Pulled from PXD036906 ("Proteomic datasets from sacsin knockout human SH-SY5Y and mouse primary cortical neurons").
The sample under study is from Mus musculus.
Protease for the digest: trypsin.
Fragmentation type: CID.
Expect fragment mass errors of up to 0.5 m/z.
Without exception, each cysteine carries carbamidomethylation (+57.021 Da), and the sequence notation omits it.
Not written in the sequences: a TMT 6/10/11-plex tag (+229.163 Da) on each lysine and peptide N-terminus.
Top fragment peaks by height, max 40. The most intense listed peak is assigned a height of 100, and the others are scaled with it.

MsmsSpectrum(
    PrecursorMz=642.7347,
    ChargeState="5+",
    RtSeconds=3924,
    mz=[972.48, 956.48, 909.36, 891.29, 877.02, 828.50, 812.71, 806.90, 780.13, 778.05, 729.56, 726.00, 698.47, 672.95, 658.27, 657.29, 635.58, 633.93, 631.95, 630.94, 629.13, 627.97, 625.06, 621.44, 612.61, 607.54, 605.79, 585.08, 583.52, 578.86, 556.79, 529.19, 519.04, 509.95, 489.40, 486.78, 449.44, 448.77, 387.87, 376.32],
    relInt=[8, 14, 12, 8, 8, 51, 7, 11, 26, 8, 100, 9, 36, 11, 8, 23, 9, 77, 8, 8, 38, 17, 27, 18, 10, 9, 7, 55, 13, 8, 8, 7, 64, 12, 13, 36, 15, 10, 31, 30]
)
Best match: AHTCFNRLDLPPYETFEDLREK (0.99)
Mods: only the fixed ones
Precursor error: -0.3 ppm
Matched intensity: 64%
Protein: E3 ubiquitin-protein ligase NEDD4-like (Nedd4l, Q8CFI0)
Location: 968-989
Protein's organism: Mus musculus
Explained peaks:
y1: 376.32
y4^2: 387.87
y6^2: 509.95
b11^3: 519.04
y7^2: 583.52
y12^3: 585.08
b13^3: 605.79
y8^2: 633.93
b9^2: 672.95
y9^2: 698.47
b10^2: 729.56
b11^2: 778.05
y10^2: 780.13
b18^3: 812.71
y11^2: 828.50
y12^2: 877.02
y19^3: 891.29
b14^2: 972.48